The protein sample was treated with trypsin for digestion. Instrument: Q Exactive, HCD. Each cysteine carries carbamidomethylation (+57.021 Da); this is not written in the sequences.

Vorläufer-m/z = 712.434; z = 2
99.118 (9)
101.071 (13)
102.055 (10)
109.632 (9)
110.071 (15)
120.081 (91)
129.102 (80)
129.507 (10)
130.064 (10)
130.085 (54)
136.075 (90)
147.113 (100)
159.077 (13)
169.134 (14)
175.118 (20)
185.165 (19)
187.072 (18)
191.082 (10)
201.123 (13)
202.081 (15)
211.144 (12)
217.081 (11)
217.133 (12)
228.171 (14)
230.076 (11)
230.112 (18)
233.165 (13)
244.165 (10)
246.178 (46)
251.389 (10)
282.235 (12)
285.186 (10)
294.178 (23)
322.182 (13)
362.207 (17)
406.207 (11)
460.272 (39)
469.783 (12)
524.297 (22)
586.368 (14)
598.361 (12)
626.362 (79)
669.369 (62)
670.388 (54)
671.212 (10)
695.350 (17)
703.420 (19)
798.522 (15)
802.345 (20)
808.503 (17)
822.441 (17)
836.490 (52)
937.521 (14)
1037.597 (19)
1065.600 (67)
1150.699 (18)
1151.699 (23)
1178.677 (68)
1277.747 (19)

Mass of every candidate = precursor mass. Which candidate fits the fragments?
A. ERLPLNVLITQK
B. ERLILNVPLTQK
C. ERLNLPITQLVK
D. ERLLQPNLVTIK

Choice C (ERLNLPITQLVK).

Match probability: 0.98
Assigned peaks: 147.113 is y1; 246.178 is y2; 626.362 is b5; 362.207 is b6^2; 836.490 is b7; 937.521 is b8; 1065.600 is b9; 1178.677 is b10; 1277.747 is b11; 129.102 is y1-H2O; 130.085 is y1-NH3; 228.171 is y2-H2O; 460.272 is b8-H2O^2; 524.297 is b9-H2O^2; 102.055 is a1; 598.361 is a5; 808.503 is a7; 1037.597 is a9; 703.420 is parent-H2O^2; 101.071 is Q immonium